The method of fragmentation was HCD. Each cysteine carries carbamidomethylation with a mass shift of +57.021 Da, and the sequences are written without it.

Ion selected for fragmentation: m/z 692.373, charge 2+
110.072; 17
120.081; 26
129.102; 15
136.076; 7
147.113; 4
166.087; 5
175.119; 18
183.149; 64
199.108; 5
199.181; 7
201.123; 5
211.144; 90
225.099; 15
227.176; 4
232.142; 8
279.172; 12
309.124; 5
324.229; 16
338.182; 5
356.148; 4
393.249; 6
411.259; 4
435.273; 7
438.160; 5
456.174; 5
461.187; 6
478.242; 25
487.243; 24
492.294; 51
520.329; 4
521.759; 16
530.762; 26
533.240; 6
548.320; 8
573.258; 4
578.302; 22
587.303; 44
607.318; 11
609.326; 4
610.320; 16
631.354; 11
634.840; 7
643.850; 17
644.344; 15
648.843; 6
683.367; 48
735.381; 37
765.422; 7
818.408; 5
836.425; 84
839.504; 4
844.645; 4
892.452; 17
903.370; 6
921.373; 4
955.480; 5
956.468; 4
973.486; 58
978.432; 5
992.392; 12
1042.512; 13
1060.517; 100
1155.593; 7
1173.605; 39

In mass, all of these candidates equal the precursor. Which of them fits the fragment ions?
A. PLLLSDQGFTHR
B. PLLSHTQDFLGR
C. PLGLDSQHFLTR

B, peptide PLLSHTQDFLGR. Match counts for b and y ions: 8 for A, 18 for B and 5 for C.

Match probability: 0.99
Peak assignments:
immonium H 110.072
immonium F 120.081
y1 175.119
a2 183.149
int. LL-CO 199.181
int. LS 201.123
b2 211.144
int. SH 225.099
int. LL 227.176
y2 232.142
b3 324.229
int. LSH 338.182
b4-H2O 393.249
b4 411.259
y8-H2O++ 478.242
y8++ 487.243
y4 492.294
y9-H2O++ 521.759
y9++ 530.762
b5 548.320
y10-H2O++ 578.302
y10++ 587.303
y5 607.318
b6-H2O 631.354
y11-H2O++ 634.840
y11++ 643.850
precursor-H2O++ 683.367
y6 735.381
y7-H2O 818.408
y7 836.425
b8 892.452
y8-H2O 955.480
y8-NH3 956.468
y8 973.486
y9-H2O 1042.512
y9 1060.517
y10-H2O 1155.593
y10 1173.605